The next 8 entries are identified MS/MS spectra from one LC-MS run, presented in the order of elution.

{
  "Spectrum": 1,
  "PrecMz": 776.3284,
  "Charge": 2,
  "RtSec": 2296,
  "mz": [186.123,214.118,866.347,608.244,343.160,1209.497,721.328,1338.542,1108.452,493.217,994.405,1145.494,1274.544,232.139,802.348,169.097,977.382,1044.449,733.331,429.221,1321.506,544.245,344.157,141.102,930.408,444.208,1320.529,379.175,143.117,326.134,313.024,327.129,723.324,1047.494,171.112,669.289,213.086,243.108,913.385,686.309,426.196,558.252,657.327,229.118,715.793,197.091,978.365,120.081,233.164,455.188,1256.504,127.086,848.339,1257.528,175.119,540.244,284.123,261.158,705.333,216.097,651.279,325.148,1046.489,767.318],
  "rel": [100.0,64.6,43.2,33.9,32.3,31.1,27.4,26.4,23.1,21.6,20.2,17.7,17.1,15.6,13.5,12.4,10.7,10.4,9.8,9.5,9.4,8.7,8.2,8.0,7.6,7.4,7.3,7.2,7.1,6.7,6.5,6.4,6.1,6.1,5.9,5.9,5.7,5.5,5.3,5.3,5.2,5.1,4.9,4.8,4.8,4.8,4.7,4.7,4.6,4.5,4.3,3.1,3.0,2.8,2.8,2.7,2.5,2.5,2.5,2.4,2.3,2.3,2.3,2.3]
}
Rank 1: NVETNQC(cam)LDN(deam)MGR
Match probability: 99%
Other candidates: none found
Mods: carbamidomethylation on C7 and deamidation on N10
Calculated monoisotopic mass: 1550.6453 Da
Bond coverage: 7 of 12
Protein match: Polypeptide N-acetylgalactosaminyltransferase 13 (GALNT13, Q8IUC8)
Assignments: y1 (175.119), a2 (186.123), b2-17 (197.091), b2 (214.118), int(TN) (216.097), int(VE) (229.118), y2 (232.139), int(NQ) (243.108), b3-18 (325.148), b3-17 (326.134), b3 (343.160), int(TNQ) (344.157), b4-18 (426.196), b4 (444.208), b5-18 (540.244), b5 (558.252), b6-17 (669.289), b6 (686.309), precursor-18^2 (767.318), y7-18 (848.339), y7 (866.347), y8-17 (977.382), y8 (994.405), y9 (1108.452), y10 (1209.497), y11-17 (1321.506), y11 (1338.542)

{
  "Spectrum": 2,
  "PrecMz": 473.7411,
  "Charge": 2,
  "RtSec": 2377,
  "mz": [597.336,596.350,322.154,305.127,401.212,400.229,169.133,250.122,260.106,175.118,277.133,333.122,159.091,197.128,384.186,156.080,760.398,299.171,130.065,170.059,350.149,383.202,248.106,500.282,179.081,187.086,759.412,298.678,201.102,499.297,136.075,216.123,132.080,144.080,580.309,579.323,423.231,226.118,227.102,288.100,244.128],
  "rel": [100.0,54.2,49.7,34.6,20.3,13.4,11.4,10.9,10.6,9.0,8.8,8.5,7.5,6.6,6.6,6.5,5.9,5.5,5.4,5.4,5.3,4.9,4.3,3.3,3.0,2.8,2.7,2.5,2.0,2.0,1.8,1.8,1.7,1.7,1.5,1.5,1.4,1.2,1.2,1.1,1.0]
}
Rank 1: WYPVPQ(deam)R
Match probability: 99%
Other candidates: none found
Mods: deamidation on Q6
Calculated monoisotopic mass: 945.4709 Da
Bond coverage: 5 of 6
Assignments: immonium Y (136.075), immonium W (159.091), int(PV-28) (169.133), y1 (175.118), int(PV) (197.128), int(PQ(deam)) (227.102), y5^2 (299.171), a2 (322.154), b2 (350.149), y3-18 (383.202), y3-17 (384.186), y3 (401.212), y4 (500.282), y5-17 (580.309), y5 (597.336), y6 (760.398)

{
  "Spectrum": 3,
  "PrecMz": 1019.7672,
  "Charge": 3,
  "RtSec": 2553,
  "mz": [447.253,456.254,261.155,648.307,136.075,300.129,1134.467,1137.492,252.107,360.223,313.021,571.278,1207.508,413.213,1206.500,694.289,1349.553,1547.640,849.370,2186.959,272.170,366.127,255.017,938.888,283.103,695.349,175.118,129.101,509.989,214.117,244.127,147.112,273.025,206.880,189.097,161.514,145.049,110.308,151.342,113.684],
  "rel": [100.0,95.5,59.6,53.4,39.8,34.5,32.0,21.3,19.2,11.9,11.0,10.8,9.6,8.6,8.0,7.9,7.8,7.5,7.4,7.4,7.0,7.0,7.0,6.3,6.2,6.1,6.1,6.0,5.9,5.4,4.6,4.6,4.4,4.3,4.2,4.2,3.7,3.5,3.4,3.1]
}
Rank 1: NHPDLAPNYDSYASYDVNGNDYDPSPR via the M+1 peak
Match probability: 90%
Other candidates: none found
Mods: none
Calculated monoisotopic mass: 3055.2856 Da
Bond coverage: 11 of 26
Protein match: Proprotein convertase subtilisin/kexin type 6 (PCSK6, P29122)
Assignments: immonium Y (136.075), y1 (175.118), int(VN) (214.117), b2 (252.107), y2 (272.170), int(YDS) (366.127), y4 (456.254), y5 (571.278), b6 (648.307), b12^2 (694.289), y7 (849.370), y10 (1134.467), b10 (1137.492), b24^2 (1349.553)

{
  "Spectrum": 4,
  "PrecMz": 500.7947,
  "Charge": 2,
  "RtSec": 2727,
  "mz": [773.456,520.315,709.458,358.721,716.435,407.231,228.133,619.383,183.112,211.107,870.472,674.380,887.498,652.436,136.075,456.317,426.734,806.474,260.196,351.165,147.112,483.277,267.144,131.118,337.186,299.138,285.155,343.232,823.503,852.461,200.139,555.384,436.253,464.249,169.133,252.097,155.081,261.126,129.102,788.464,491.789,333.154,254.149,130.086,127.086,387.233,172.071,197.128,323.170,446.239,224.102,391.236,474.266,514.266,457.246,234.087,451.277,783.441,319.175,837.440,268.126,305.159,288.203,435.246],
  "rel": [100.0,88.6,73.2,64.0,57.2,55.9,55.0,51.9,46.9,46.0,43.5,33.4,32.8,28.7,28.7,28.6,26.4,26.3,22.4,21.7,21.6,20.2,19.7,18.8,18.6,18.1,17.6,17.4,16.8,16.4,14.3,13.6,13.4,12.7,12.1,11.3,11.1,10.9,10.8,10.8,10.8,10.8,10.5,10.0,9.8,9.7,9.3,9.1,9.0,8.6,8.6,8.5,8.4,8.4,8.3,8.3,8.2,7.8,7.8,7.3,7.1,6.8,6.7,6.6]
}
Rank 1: LNGPVIM(ox)LK
Match probability: 99%
Other candidates: none found
Mods: oxidation on M7
Calculated monoisotopic mass: 999.5787 Da
Bond coverage: 8 of 8
Protein match: Polypeptide N-acetylgalactosaminyltransferase 13 (GALNT13, Q8IUC8)
Assignments: int(GP-28) (127.086), y1-18 (129.102), y1-17 (130.086), y1 (147.112), int(GP) (155.081), int(PV-28) (169.133), int(NG) (172.071), int(PV) (197.128), a2 (200.139), b2-17 (211.107), b2 (228.133), int(GPV) (254.149), y2 (260.196), int(IM(ox)) (261.126), b3-18 (267.144), b3-17 (268.126), b3 (285.155), y3-64 (343.232), y6^2 (358.721), y7^2 (387.233), y3 (407.231), y4-64 (456.317), int(PVIM(ox)) (457.246), b5-17 (464.249), precursor-18^2 (491.789), y4 (520.315), y5-64 (555.384), y5 (619.383), y6-64 (652.436), y7-64 (709.458), y6 (716.435), y7 (773.456), y8-64 (823.503), y8-17 (870.472), y8 (887.498)

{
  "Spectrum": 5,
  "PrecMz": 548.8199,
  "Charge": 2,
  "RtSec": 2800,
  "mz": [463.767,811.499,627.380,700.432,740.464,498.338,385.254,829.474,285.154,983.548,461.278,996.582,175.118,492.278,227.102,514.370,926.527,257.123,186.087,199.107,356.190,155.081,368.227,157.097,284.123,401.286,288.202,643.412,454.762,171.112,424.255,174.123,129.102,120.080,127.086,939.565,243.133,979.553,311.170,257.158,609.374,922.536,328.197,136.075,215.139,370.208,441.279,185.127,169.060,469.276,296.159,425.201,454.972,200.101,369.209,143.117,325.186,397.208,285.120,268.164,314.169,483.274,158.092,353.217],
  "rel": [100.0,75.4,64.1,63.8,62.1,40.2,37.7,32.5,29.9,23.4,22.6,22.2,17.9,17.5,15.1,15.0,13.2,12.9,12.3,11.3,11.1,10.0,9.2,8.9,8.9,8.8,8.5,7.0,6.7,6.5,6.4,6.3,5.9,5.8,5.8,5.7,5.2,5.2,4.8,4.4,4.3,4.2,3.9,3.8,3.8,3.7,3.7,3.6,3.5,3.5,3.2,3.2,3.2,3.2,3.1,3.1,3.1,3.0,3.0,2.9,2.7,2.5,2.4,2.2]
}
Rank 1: VGQALELPLR via the M+1 peak
Match probability: 90%
Other candidates: none found
Mods: none
Calculated monoisotopic mass: 1094.6448 Da
Bond coverage: 9 of 9
Protein match: Nuclear pore membrane glycoprotein 210 (NUP210, Q8TEM1)
Assignments: a2 (129.102), b2 (157.097), y1-17 (158.092), y1 (175.118), int(AL) (185.127), int(GQ) (186.087), int(QA) (200.101), int(LE-28) (215.139), int(LE) (243.133), int(GQA) (257.123), a3 (257.158), b3 (285.154), y2 (288.202), int(ALE-18) (296.159), int(ALE) (314.169), a4 (328.197), b4 (356.190), y3-17 (368.227), int(GQAL) (370.208), y3 (385.254), a5 (441.279), y8-18^2 (461.278), b5 (469.276), y4 (498.338), y5-18 (609.374), y5 (627.380), y6 (740.464), y7 (811.499), y8-17 (922.536), y8 (939.565), y9-17 (979.553), y9 (996.582)

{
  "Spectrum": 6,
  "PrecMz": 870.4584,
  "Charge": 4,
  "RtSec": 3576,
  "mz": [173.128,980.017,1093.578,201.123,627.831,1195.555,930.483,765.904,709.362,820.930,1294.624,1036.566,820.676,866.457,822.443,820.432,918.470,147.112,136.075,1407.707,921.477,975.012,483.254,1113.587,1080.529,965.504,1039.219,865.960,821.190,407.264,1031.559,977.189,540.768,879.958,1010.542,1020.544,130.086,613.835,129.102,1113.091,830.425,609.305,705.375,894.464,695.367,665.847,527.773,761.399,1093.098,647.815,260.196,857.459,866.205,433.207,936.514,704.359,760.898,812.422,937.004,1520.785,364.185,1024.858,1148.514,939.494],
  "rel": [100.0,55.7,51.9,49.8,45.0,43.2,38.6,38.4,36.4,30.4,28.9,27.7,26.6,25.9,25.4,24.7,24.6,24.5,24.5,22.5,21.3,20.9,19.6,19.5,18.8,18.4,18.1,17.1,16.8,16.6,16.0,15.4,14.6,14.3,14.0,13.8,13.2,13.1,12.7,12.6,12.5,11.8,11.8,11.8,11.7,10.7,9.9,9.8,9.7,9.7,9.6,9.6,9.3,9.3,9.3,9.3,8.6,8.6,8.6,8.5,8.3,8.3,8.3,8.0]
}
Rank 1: TVYSVINRSPHYLLSEVILVDDASERDFLK
Match probability: 99%
Other candidates: none found
Mods: none
Calculated monoisotopic mass: 3477.8144 Da
Bond coverage: 21 of 29
Protein match: Polypeptide N-acetylgalactosaminyltransferase 13 (GALNT13, Q8IUC8)
Assignments: y1-18 (129.102), y1-17 (130.086), immonium Y (136.075), y1 (147.112), a2 (173.128), b2 (201.123), y2 (260.196), b3 (364.185), y3 (407.264), b4-18 (433.207), y8^2 (483.254), y9^2 (540.768), b11^2 (627.831), y11^2 (647.815), y12^2 (704.359), b12^2 (709.362), y13^2 (760.898), y13^2 13C (761.399), b13^2 (765.904), y21^3 (820.432), b14^2 (822.443), b15^2 (865.960), precursor-17^4 (866.205), precursor-17^4 13C (866.457), y7 (894.464), y16^2 (918.470), b16-18^2 (921.477), b16^2 (930.483), y24^3 (939.494), y8 (965.504), y17^2 (975.012), y25^3 (977.189), b17^2 (980.017), b9 (1020.544), b27^3 (1024.858), y18^2 (1031.559), b18^2 (1036.566), y27^3 (1039.219), y9 (1080.529), b19^2 (1093.098), y28^3 (1093.578), y19^2 (1113.091), y19^2 13C (1113.587), y10 (1195.555), y11 (1294.624), y12 (1407.707), y13 (1520.785)

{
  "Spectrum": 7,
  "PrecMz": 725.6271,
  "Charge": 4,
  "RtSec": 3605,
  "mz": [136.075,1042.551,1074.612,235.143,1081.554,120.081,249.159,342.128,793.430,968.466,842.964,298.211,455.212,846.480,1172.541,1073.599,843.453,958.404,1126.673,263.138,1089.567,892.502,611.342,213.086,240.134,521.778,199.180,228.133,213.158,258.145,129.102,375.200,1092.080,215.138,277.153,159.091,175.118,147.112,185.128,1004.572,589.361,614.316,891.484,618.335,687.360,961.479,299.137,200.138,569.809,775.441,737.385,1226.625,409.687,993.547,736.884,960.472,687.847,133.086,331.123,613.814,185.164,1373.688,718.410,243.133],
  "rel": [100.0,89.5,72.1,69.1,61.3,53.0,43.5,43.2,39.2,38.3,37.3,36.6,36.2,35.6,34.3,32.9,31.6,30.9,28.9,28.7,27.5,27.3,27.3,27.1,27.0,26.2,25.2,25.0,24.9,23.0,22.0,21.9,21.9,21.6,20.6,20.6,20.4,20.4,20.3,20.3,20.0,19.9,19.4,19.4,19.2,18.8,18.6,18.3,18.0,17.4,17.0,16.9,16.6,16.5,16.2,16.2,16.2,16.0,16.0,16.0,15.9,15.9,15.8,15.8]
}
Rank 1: VYPDELPNTSVVIVFHNEAWSTLLR
Match probability: 99%
Other candidates: none found
Mods: none
Calculated monoisotopic mass: 2898.4916 Da
Bond coverage: 13 of 24
Protein match: Polypeptide N-acetylgalactosaminyltransferase 13 (GALNT13, Q8IUC8)
Assignments: immonium F (120.081), immonium Y (136.075), immonium W (159.091), y1 (175.118), a2 (235.143), b2 (263.138), int(PDE) (342.128), int(PDEL) (455.212), y5 (589.361), y10^2 (613.814), y10^2 13C (614.316), y11^2 (687.360), y12^2 (736.884), y12^2 13C (737.385), y6 (775.441), y13^2 (793.430), y14^2 (842.964), y7 (846.480), y15^2 (892.502), y9 (1089.567), y19^2 (1092.080), y10 (1226.625), y11 (1373.688)

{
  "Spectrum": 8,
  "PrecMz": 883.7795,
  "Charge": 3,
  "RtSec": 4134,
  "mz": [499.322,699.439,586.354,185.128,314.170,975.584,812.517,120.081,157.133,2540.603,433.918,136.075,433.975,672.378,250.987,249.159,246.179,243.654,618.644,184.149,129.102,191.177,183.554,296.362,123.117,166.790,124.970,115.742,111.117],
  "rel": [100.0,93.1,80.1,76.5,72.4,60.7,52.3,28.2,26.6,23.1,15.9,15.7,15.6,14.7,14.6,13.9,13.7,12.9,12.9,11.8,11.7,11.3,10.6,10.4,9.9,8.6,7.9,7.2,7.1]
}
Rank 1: LAEVWM(ox)DEFKDFFYIISPGVVK
Match probability: 90%
Other candidates: none found
Mods: oxidation on M6
Calculated monoisotopic mass: 2648.3236 Da
Bond coverage: 8 of 21
Protein match: Polypeptide N-acetylgalactosaminyltransferase 13 (GALNT13, Q8IUC8)
Assignments: immonium F (120.081), y1-18 (129.102), immonium Y (136.075), a2 (157.133), b2 (185.128), y2 (246.179), b3 (314.170), y5 (499.322), y6 (586.354), y7 (699.439), y8 (812.517), y9 (975.584)

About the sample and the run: Source organism: Homo sapiens. The proteins underwent trypsin digestion. Fragmentation: HCD.